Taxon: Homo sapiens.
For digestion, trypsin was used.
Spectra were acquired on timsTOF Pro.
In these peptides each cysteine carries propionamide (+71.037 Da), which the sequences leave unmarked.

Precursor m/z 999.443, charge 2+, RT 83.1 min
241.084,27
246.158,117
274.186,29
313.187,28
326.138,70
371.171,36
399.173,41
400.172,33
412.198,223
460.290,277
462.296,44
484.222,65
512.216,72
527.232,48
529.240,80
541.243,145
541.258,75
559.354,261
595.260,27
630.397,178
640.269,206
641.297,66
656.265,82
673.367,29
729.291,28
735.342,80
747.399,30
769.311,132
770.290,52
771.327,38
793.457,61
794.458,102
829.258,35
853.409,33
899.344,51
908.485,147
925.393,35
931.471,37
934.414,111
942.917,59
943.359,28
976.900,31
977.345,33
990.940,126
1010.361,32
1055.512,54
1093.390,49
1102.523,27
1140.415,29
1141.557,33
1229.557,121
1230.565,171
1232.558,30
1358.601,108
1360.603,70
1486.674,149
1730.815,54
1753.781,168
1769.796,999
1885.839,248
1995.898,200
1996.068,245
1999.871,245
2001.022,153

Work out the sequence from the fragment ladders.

For precursor m/z 999.443 and charge 2+: neutral mass 1996.871 Da.

Here is the y series, read from the C-terminus and starting from water plus a proton (19.018):
y2 246.158: +227.140 = perhaps A + R, or L/I + N, or Q + V (order unknown)
y4 460.290: +214.132 = perhaps L/I + T (order unknown)
y5 559.354: +99.064 = V
y6 630.397: +71.043 = A
y7 793.457: +163.060 = Y
y8 908.485: +115.028 = D
y9 1055.512: +147.027 = M(+15.99)
y10 1229.557: +174.045 = C(+71.04)
y11 1358.601: +129.044 = E
y12 1486.674: +128.073 = Q
y14 1769.796: +283.122 = perhaps P + W (order unknown)
Mass difference, last y ion to MH+: 228.08 = perhaps M + P, or N + N (order unknown)

b ladder from the N-terminus, baseline proton = 1.007:
b ion 326.138: +325.131 = an unassigned stretch
b ion 512.216: +186.078 = W
b ion 640.269: +128.053 = Q
b ion 769.311: +129.042 = E
b ion 943.359: +174.048 = C(+71.04)

b 326.138 plus y 1769.796 differs from the neutral mass plus two protons by 97.05 = P

Reading, N- to C-terminus: {228.08}PWQECM[Oxidation]DYAV{214.132}{227.140} (unresolved stretches are given as masses).

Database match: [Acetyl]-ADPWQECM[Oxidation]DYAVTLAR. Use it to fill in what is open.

228.08: [Acetyl]-AD, 228.075 by calculation
214.132: TL, 214.132 by calculation
227.140: AR, 227.138 by calculation
Peptide mass: 1996.866 Da (calculated).

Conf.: 0.99
Fragment matches: 246.158 (y2), 460.290 (y4), 559.354 (y5), 630.397 (y6), 793.457 (y7), 908.485 (y8), 1055.512 (y9), 1229.557 (y10), 1358.601 (y11), 1486.674 (y12), 1769.796 (y14), 942.917 (y15(2+)), 326.138 (b3), 512.216 (b4), 640.269 (b5), 769.311 (b6), 943.359 (b7), 934.414 (y15-NH3(2+)), 484.222 (a4), 990.940 (prec-NH3(2+)), 412.198 (internal-PWQ), 541.243 (internal-PWQE), 1230.565 (y10 iso1)